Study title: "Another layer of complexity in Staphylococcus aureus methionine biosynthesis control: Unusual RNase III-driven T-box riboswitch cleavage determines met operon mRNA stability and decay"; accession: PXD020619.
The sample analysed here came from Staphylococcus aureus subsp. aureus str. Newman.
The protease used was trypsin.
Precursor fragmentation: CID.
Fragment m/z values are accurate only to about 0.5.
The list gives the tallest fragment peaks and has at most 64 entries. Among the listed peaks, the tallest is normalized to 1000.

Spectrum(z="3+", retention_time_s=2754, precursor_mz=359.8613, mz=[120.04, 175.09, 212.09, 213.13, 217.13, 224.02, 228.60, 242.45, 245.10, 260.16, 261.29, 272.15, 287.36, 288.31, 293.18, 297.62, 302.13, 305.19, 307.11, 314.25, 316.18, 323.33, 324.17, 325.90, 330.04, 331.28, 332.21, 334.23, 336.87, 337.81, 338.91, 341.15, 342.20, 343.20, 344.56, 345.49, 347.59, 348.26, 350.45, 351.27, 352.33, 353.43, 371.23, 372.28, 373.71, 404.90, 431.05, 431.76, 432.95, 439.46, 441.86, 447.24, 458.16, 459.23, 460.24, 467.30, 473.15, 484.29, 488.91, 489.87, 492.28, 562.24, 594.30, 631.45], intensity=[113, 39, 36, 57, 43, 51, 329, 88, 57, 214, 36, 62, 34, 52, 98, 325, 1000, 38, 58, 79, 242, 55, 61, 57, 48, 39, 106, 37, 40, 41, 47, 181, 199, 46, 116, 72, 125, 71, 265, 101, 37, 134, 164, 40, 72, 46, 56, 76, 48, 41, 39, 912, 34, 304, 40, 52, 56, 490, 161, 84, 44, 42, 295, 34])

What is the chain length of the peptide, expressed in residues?
Peptide length = 9 residues.

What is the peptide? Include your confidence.
1. VRDLFDNAK	0.99

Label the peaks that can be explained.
[(332.21, "y(3)"), (447.24, "y(4)"), (594.30, "y(5)"), (297.62, "y(5)^2+"), (371.23, "b(3)"), (484.29, "b(4)"), (631.45, "b(5)"), (316.18, "b(5)^2+"), (373.71, "b(6)^2+"), (120.04, "F immonium"), (372.28, "b(3) isotope")]